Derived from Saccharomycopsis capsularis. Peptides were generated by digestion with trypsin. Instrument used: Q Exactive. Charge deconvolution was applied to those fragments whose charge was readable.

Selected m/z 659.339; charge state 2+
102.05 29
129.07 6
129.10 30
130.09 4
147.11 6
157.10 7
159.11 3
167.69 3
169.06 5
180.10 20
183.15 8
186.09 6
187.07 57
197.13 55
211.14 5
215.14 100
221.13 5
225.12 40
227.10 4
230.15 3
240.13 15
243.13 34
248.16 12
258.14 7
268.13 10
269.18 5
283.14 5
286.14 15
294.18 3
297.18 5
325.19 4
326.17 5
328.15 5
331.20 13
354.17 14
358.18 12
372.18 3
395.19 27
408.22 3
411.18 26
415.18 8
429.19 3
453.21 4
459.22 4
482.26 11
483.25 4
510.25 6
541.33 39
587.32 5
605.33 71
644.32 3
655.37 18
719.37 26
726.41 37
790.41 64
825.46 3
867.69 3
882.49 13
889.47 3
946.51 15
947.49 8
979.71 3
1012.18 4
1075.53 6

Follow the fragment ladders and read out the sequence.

Precursor m/z 659.339 at 2+ works out to 1316.663 Da neutral mass.

y ladder, read from the C-terminal end, beginning with water plus a proton (19.018):
y1 147.11: +128.09 = K
y2 248.16: +101.05 = T
y3 395.19: +147.03 = M(+15.99)
y5 605.33: +210.14 = possibly L/I + P
y6 719.37: +114.04 = N
y7 790.41: +71.04 = A
y8 889.47: +99.06 = V
y9 946.51: +57.04 = G
From the last y ion up to MH+: 371.16 = unidentified residues

b series, N-terminal end first, starting from the mass of a proton (1.007):
b2 243.13: +242.12 = possibly E + L/I, or K + N
b3 372.18: +129.05 = E
b4 429.19: +57.01 = G

Result: <242.12>EGVAN<210.14>M(ox)TK, incomplete where a mass is shown.

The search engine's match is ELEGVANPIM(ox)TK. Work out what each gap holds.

EL accounts for the 242.12 gap (calc. 242.127).
PI accounts for the 210.14 gap (calc. 210.137).
Peptide mass: 1316.665 Da (calculated).

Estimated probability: 0.99
Assigned peaks:
| m/z | ion |
|---|---|
| 102.05 | a1 |
| 129.10 | y1-H2O |
| 130.09 | y1-NH3 |
| 147.11 | y1 |
| 157.10 | internal-GV |
| 169.06 | internal-EG-H2O |
| 183.15 | internal-PI-CO |
| 186.09 | internal-AN |
| 187.07 | internal-EG |
| 211.14 | internal-PI |
| 215.14 | a2 |
| 225.12 | b2-H2O |
| 230.15 | y2-H2O |
| 243.13 | b2 |
| 248.16 | y2 |
| 268.13 | internal-EGV-H2O |
| 283.14 | internal-ANP |
| 286.14 | internal-EGV |
| 325.19 | internal-NPI |
| 331.20 | y3-CH4SO |
| 354.17 | b3-H2O |
| 358.18 | internal-PIM(ox) |
| 372.18 | b3 |
| 395.19 | y3 |
| 411.18 | b4-H2O |
| 429.19 | b4 |
| 459.22 | internal-PIM(ox)T |
| 510.25 | b5-H2O |
| 541.33 | y5-CH4SO |
| 587.32 | y5-H2O |
| 605.33 | y5 |
| 655.37 | y6-CH4SO |
| 719.37 | y6 |
| 726.41 | y7-CH4SO |
| 790.41 | y7 |
| 889.47 | y8 |
| 946.51 | y9 |
| 1075.53 | y10 |